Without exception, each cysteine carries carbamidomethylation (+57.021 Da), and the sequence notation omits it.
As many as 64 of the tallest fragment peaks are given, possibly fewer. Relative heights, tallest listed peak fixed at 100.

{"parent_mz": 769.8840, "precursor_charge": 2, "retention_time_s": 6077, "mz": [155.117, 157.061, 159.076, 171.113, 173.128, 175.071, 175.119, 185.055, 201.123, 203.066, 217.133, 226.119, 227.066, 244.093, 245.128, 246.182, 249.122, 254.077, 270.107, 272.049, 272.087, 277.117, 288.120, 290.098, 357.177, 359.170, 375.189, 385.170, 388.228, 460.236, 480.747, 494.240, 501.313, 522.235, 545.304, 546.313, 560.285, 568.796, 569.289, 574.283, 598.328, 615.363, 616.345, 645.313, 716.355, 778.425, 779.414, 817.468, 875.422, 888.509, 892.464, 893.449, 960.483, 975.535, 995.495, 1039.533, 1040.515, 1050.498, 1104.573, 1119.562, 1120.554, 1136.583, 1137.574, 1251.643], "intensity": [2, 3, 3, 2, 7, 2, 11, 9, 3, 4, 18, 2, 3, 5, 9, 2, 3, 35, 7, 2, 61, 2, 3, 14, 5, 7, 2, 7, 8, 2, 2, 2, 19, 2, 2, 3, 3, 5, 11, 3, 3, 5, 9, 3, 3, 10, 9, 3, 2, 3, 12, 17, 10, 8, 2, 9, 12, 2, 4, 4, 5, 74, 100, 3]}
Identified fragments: 175.119 (y1 +R), 388.228 (y4 +GGV), 501.313 (y5 +L), 615.363 (y6 +N), 778.425 (y7 +Y), 892.464 (y8 +N), 1039.533 (y9 +F), 1136.583 (y10 +P), 568.796 (y10²⁺), 203.066 (b2 +DS), 290.098 (b3 +S), 598.328 (y6-NH3), 1119.562 (y10-NH3), 560.285 (y10-NH3²⁺), 185.055 (b2-H2O), 272.087 (b3-H2O), 385.170 (b4-H2O), 175.071 (a2), 171.113 (LG internal), 173.128 (SI-CO internal), 201.123 (SI internal), 217.133 (PF-CO internal), 245.128 (PF internal), 359.170 (PFN internal), 522.235 (PFNY internal)
Possible peptides: {"DSSIPFNYNLGGVR": "very high, 99%"}
Calculated mass: 1537.7525 Da | Precursor error: +0.6 ppm | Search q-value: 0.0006 | From protein: Glutamate and aspartate transporter subunit periplasmic-binding component of ABC superfamily (gltI, Q1LRE1) | Location: 45-58

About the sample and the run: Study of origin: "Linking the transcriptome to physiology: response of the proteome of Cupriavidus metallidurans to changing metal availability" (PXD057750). The sample derives from Cupriavidus metallidurans CH34. Recorded for this sample: medium: Tris-buffered mineral salt medium with sodium gluconate. Enzyme used for proteolysis: trypsin. Instrument = Orbitrap Exploris 480; fragmentation = HCD.